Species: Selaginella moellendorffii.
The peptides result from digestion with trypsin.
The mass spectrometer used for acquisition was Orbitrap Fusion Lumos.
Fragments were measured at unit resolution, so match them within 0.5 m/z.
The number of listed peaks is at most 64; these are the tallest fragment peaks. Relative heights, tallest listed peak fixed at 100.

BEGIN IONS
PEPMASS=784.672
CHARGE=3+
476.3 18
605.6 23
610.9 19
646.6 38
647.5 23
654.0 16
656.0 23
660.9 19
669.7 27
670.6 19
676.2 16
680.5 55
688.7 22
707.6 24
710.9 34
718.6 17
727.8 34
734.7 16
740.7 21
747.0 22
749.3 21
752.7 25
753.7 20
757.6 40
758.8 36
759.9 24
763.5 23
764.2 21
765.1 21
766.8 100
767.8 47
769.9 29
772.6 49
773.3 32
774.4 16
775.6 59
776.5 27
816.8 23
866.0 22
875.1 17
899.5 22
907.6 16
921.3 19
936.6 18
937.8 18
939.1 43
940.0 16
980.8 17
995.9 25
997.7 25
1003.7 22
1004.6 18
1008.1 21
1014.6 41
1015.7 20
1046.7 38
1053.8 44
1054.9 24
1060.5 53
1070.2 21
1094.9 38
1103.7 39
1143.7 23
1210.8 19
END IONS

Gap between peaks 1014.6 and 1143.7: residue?
They sit 129.1 apart, and that matches glutamate (E) (residue mass 129.0).

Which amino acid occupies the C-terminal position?
K, lysine.

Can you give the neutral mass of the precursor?
The expression (m/z − 1.00728) × 3 evaluates to 2350.994 Da.

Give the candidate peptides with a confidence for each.
#1 IQEHFEDFYEDM(+15.99)FEELSK: 99%

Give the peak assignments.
{"939.1": "b14++", "1014.6": "y8", "1103.7": "b17++", "1046.7": "b8", "752.7": "y6", "605.6": "y5 or b9++", "1143.7": "y9", "1003.7": "b15++", "899.5": "b7 or y7", "1015.7": "y8 isotope", "476.3": "y4", "718.6": "b11-H2O++ or y11-H2O++", "654.0": "y10++"}

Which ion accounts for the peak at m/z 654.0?
The m/z 654.0 peak is y10++, meaning the last 10 residues (YEDMFEELSK), charge 2+.